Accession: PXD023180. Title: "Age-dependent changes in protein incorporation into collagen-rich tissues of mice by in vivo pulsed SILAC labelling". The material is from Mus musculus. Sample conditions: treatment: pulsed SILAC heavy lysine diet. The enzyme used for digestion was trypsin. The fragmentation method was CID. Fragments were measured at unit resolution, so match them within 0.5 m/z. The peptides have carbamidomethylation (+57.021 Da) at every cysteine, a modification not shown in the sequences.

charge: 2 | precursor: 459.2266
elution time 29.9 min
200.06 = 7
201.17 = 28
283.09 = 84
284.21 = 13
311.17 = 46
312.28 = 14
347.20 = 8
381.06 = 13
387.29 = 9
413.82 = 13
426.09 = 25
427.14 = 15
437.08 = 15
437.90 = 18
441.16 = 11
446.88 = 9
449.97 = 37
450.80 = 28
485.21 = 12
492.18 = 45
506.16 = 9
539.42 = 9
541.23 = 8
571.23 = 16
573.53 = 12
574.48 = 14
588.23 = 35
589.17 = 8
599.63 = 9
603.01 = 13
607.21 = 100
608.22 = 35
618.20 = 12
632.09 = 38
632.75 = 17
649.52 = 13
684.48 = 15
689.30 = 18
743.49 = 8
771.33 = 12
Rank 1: YFDPANGK(+6), probability 0.25
Observed mass: 916.439 Da
Assignments: 492.18 = y5, 607.21 = y6, 311.17 = b2, 426.09 = b3, 283.09 = a2, 449.97 = p-H2O^2, 608.22 = y6 13C